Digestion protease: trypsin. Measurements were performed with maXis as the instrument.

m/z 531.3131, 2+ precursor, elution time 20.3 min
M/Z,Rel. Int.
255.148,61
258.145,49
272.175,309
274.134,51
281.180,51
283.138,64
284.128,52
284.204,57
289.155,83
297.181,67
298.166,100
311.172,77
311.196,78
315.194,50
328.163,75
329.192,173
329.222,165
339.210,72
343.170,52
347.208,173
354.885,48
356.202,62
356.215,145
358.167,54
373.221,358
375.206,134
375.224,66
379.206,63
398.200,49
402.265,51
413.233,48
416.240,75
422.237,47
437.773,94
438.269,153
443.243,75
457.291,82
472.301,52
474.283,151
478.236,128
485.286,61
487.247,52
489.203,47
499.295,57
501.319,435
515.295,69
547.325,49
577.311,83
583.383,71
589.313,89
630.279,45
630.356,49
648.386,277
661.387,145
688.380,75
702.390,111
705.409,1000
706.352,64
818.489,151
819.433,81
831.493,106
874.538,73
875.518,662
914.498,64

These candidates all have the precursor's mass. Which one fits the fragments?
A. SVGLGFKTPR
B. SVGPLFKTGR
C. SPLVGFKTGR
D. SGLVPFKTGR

SVGLGFKTPR (A). How many b and y ions does each candidate match? 7 for A, 2 for B, 0 for C and 2 for D.

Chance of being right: 99%
Fragment assignments: y2-NH3 at 255.148, y2 at 272.175, b4-H2O at 339.210, y3 at 373.221, int. GLGF at 375.206, y8++ at 438.269, y4 at 501.319, y5 at 648.386, y6-NH3 at 688.380, y6 at 705.409, y7 at 818.489, y8 at 875.518